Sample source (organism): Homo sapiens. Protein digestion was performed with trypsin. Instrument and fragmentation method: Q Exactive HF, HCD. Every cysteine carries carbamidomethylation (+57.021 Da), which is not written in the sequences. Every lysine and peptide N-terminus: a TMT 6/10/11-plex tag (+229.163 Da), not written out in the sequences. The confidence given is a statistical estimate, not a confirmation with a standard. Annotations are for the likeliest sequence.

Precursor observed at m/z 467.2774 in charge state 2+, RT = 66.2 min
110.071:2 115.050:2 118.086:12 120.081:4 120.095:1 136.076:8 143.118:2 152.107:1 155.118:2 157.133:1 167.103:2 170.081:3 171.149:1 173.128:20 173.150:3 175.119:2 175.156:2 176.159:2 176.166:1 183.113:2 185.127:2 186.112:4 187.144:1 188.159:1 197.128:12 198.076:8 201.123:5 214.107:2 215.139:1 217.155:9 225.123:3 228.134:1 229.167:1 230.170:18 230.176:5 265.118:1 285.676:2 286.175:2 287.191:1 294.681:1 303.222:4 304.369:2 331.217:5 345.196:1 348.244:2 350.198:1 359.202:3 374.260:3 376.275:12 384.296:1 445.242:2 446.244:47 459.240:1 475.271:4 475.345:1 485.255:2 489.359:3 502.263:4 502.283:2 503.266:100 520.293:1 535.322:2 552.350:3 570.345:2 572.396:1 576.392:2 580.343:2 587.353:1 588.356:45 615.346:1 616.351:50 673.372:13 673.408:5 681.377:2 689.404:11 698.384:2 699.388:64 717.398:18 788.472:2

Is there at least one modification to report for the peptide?
No reportable modification.

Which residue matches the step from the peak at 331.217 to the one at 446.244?
Gap of 115.027 observed, consistent with residue mass 115.027 for aspartate (D).

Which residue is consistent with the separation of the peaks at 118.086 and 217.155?
The gap equals 99.069 and corresponds to valine (V), which has a residue mass of 99.068.

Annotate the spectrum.
118.086 -> y1 | 217.155 -> y2 | 331.217 -> b1 | 446.244 -> b2 | 503.266 -> b3 | 616.351 -> b4 | 717.398 -> b5 | 485.255 -> b3-H2O | 699.388 -> b5-H2O | 303.222 -> a1 | 475.271 -> a3 | 588.356 -> a4 | 689.404 -> a5 | 173.128 -> internal TV-CO | 183.113 -> internal TV-H2O | 187.144 -> internal IT-CO | 197.128 -> internal IT-H2O | 201.123 -> internal TV | 215.139 -> internal IT | 230.170 -> whole tag

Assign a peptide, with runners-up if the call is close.
1. TDGITVV (prob. 98%)

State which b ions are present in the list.
b1, b2, b3, b4 and b5.